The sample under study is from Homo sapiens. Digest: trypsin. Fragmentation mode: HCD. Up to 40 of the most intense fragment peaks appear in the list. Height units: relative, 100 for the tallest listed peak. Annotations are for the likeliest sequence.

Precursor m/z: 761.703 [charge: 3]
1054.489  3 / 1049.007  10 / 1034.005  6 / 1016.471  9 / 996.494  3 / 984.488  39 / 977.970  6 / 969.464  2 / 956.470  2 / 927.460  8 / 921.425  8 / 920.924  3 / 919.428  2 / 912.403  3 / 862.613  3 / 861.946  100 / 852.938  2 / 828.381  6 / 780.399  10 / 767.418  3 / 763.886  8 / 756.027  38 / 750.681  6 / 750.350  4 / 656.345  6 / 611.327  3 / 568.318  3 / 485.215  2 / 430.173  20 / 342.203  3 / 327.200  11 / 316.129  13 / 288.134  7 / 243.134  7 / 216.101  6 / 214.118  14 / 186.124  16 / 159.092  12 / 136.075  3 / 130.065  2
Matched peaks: {"159.092": "immonium W", "288.134": "a2", "316.129": "b2", "430.173": "b3", "611.327": "y6", "656.345": "y12^2+", "756.027": "precursor-NH3^3+", "763.886": "y14^2+", "767.418": "y7", "828.381": "b14-NH3^2+", "852.938": "y16-H2O^2+", "861.946": "y16^2+", "927.460": "y17^2+", "977.970": "b17^2+", "984.488": "y18^2+", "1049.007": "y19^2+"}
Rank 1: WENMPVSQSLQTN(+0.98)RGPQPGR - possible; alternatively WENMPVSQSLQ(+0.98)TNRGPQPGR - unlikely
The site of the modification is ambiguous.
Taxon: Homo sapiens